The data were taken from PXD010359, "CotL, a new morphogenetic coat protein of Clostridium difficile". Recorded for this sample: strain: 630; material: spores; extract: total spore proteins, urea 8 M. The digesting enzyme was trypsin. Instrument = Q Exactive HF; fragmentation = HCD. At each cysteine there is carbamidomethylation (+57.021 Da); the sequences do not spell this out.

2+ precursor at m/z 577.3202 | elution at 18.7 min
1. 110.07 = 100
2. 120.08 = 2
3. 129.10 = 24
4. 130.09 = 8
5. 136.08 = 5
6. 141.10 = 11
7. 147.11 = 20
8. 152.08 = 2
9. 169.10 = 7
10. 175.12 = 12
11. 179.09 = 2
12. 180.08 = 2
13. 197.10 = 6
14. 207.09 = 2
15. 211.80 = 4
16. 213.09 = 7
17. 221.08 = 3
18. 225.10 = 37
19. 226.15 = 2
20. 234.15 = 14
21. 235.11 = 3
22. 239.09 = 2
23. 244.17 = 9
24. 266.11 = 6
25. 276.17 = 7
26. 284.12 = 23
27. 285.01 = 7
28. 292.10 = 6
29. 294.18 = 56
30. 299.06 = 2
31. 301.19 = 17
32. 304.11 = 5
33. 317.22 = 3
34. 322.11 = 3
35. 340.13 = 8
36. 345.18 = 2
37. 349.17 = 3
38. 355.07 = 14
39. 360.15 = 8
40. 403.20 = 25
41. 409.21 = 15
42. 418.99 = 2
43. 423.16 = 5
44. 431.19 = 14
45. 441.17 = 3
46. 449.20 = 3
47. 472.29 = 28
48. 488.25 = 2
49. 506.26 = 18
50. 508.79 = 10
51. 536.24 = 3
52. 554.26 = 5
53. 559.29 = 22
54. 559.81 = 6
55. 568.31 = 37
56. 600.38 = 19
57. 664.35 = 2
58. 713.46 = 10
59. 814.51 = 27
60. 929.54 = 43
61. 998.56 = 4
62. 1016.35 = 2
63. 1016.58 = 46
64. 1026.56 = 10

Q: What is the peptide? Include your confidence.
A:
* HSN[Deamidated]TIKPSIR, 0.99

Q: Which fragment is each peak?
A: 110.07 (immonium H) | 175.12 (y1) | 197.10 (a2) | 207.09 (b2-H2O) | 225.10 (b2) | 226.15 (int KP) | 322.11 (b3-H2O) | 340.13 (b3) | 423.16 (b4-H2O) | 441.17 (b4) | 472.29 (y4) | 508.79 (y9(2+)) | 536.24 (b5-H2O) | 554.26 (b5) | 568.31 (p-H2O(2+)) | 600.38 (y5) | 664.35 (b6-H2O) | 713.46 (y6) | 814.51 (y7) | 929.54 (y8) | 998.56 (y9-H2O) | 1016.58 (y9)

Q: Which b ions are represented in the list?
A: b2, b3, b4 and b5.

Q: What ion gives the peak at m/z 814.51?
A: At m/z 814.51: y7, corresponding to the last 7 residues (TIKPSIR), charge 1+.

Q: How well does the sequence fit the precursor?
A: Theoretical m/z = 577.3198, thus error = +0.6 ppm.

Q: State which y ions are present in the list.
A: y1, y4, y5, y6, y7, y8 and y9.